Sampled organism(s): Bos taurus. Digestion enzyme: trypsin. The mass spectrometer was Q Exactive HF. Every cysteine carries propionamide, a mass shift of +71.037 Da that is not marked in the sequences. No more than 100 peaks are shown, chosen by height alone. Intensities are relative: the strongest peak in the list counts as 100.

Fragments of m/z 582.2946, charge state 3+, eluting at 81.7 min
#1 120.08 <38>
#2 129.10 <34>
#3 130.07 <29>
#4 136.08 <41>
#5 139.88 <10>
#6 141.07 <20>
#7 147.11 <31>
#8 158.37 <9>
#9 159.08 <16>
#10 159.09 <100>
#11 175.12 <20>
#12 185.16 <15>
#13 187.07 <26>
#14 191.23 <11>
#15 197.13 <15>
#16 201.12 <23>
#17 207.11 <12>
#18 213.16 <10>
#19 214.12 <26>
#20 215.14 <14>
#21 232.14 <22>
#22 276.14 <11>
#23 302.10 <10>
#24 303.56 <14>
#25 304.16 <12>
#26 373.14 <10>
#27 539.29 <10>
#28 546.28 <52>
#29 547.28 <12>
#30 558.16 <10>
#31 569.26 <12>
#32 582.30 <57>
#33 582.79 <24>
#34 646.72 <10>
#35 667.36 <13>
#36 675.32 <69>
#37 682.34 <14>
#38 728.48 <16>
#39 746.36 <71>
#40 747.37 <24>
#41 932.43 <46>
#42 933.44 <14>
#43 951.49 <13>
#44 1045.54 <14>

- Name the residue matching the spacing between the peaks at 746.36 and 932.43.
  Difference 186.07, in line with tryptophan (W) (residue mass 186.08).

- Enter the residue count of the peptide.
  The peptide is 15 residues long.

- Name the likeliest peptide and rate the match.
  ADADLTLLWAEWQGR
Estimated probability: 99%

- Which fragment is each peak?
  a2	159.08
Imm-W	159.09
y1	175.12
b2	187.07
LT-H2O internal	197.13
LT internal	215.14
y2	232.14
DAD internal	302.10
b4	373.14
y4	546.28
y4 M+1	547.28
b6-H2O	569.26
y5	675.32
b7-H2O	682.34
y6	746.36
y6 M+1	747.37
y7	932.43
y7 M+1	933.44
y8	1045.54

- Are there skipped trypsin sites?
  There are none.

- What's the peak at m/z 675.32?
  The peak at m/z 675.32 is assigned to y5, which represents the last 5 residues (EWQGR), charge 1+.

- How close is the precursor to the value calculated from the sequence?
  Theoretical m/z = 582.2933, thus error = +2.3 ppm.

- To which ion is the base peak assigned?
  Ion: Imm-W. m/z: 159.09. Corresponds to the immonium ion of tryptophan.